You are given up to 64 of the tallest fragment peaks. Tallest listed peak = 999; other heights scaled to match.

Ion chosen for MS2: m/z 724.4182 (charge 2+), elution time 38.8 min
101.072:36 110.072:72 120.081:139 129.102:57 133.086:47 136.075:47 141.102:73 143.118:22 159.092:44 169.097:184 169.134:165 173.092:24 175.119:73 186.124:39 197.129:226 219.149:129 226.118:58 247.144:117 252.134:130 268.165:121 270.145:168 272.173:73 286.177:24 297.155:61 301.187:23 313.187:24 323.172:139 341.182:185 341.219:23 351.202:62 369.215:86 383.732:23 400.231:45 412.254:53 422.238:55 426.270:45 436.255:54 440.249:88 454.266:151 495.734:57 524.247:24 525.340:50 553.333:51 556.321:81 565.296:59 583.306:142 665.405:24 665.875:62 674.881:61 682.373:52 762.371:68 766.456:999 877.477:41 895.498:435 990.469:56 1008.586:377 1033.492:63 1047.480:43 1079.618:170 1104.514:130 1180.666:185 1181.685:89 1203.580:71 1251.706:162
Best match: VPATALEPLGVQPR (confidence 0.99)
Formula: C65H110N18O19
Monoisotopic mass: 1446.8195 Da
Explained intensity: 74%
Cleavages seen: 11 of 13
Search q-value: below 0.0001
Species: Myxococcus xanthus
What each peak is:
101.072 → imm. Q
141.102 → PA-CO internal
169.097 → PA internal
169.134 → a2
173.092 → AT internal
175.119 → y1
197.129 → b2
226.118 → QP internal
252.134 → PAT-H2O internal
268.165 → b3
270.145 → PAT internal
272.173 → y2
286.177 → TAL internal
341.182 → PATA internal
341.219 → a4
351.202 → b4-H2O
369.215 → b4
383.732 → y7 2+
400.231 → y3
412.254 → a5
422.238 → b5-H2O
440.249 → b5
454.266 → PATAL internal
525.340 → a6
553.333 → b6
556.321 → y5
583.306 → PATALE internal
665.875 → y13-H2O 2+
674.881 → y13 2+
682.373 → b7
766.456 → y7
895.498 → y8
1008.586 → y9
1079.618 → y10
1180.666 → y11
1251.706 → y12
Apparently also in the isolation window: FVVGGPMGDSGLTGR, charge 2, m/z 725.36; its peaks: b2 247.144, y8 762.371, y10 990.469, y12 1104.514, y13 1203.580

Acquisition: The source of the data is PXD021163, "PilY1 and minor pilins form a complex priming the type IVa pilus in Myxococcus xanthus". The sample derives from Myxococcus xanthus DK 1622. Cells lysed in 2% SLS at 95 °C, reduced (TCEP), alkylated (iodoacetamide), acetone precipitated, trypsin digested, C18 desalted; nanoLC C18 120 min gradient on Q Exactive Plus, data-dependent MS/MS, label-free quantification (iBAQ). Sample conditions: strain: DK1622 derivative. Digest: trypsin.